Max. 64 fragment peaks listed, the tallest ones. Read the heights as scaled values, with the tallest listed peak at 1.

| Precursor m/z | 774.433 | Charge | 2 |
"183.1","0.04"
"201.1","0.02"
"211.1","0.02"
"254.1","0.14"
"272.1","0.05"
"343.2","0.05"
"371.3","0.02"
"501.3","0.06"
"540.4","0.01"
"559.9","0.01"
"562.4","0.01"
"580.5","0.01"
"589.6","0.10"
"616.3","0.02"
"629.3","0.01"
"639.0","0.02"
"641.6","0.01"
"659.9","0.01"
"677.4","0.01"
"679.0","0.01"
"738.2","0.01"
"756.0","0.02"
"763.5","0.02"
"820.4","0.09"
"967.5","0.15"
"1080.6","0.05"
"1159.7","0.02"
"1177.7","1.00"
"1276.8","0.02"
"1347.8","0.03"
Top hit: VTAVPLFGFDGLVGR (confident)
Molecular formula: C73H114N18O19; Explained intensity: 91%; Order not shown by the fragments: V1-T2, G11-R15
Peaks accounted for: 183.1 [b2-H2O]; 254.1 [b3-H2O]; 272.1 [b3]; 343.2 [a4]; 371.3 [b4]; 501.3 [y5]; 589.6 [y11²⁺]; 616.3 [y6]; 639.0 [y12²⁺]; 763.5 [y7]; 820.4 [y8]; 967.5 [y9]; 1080.6 [y10]; 1159.7 [y11-H2O]; 1177.7 [y11]; 1276.8 [y12]; 1347.8 [y13]

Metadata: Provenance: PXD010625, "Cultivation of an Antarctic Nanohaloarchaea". Sample details: run type: fraction series; organism: Candidatus Nanohaloarchaeum antarcticus with Halorubrum lacusprofundi (enrichment co-culture); material: cells (whole cell protein extract); extract: SDS-PAGE gel slice, in-gel trypsin digest; fraction: gel slice 95-175 kDa. The digest was prepared with trypsin. Measurements were performed with Orbitrap Fusion Lumos as the instrument. Expect fragment mass errors of up to 0.5 m/z.